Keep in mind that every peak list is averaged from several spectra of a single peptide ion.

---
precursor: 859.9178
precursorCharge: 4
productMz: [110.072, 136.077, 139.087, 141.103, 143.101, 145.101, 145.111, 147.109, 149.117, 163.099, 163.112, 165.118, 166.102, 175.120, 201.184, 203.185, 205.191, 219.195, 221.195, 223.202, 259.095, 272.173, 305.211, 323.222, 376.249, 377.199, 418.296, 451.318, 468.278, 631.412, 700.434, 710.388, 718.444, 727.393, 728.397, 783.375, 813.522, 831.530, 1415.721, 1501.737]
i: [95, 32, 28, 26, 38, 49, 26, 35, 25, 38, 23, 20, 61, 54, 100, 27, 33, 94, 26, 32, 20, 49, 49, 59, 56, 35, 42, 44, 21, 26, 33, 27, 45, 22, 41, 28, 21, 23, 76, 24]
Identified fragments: 175.120 = y1+ +R | 783.375 = y6+ | 418.296 = b1+ +(+304.21)-I | 631.412 = b4+ +GGV | 718.444 = b5+ +S | 831.530 = b6+ +L | 700.434 = b5-H2O+ | 813.522 = b6-H2O+ | 1501.737 = b26-NH3++ | 110.072 = H immonium | 136.077 = Y immonium | 305.211 = intact tag
Hits: {"(+304.21)-IGGVSLPPYDSLNLGAHC(+57.02)GDNPDHVEENR": "about even, 60%", "something else": "about even, 40%"}

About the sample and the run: The sample was taken from Escherichia coli. The method of fragmentation was HCD.